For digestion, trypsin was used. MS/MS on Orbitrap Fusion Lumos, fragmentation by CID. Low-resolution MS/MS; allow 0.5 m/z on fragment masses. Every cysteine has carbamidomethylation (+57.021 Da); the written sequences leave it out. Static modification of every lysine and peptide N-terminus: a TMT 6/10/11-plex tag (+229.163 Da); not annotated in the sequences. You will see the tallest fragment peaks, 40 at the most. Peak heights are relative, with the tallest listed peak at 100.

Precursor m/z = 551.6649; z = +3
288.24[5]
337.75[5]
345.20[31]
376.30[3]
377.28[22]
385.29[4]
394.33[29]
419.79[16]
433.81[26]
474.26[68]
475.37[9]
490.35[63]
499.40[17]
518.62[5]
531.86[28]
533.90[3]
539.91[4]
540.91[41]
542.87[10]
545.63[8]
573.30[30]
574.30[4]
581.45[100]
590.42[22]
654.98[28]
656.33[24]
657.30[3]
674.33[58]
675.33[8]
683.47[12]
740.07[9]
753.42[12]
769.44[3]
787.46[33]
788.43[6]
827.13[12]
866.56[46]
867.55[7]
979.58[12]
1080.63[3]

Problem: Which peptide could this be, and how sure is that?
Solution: PTLDPIITVEGLR (prob. 0.99)

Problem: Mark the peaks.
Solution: y2 = 288.24, y6(2+) = 337.75, y3 = 345.20, b5(2+) = 377.28, y7-H2O(2+) = 385.29, y7(2+) = 394.33, b6(2+) = 433.81, y4 = 474.26, y4+i = 475.37, b7(2+) = 490.35, y9(2+) = 499.40, b8-H2O(2+) = 531.86, b8(2+) = 540.91, p-H2O(3+) = 545.63, y5 = 573.30, y5+i = 574.30, b9-H2O(2+) = 581.45, b9(2+) = 590.42, b10(2+) or y12-H2O(2+) = 654.98, b4 = 656.33, y6 = 674.33, y6+i = 675.33, b11(2+) = 683.47, b12(2+) = 740.07, b5 = 753.42, y7-H2O = 769.44, y7 = 787.46, y7+i = 788.43, b6 = 866.56, b6+i = 867.55, b7 = 979.58, b8 = 1080.63

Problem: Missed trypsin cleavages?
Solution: No missed cleavages.

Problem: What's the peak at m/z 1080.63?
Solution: The ion b8 gives the peak at m/z 1080.63; it corresponds to the first 8 residues (PTLDPIIT), charge 1+.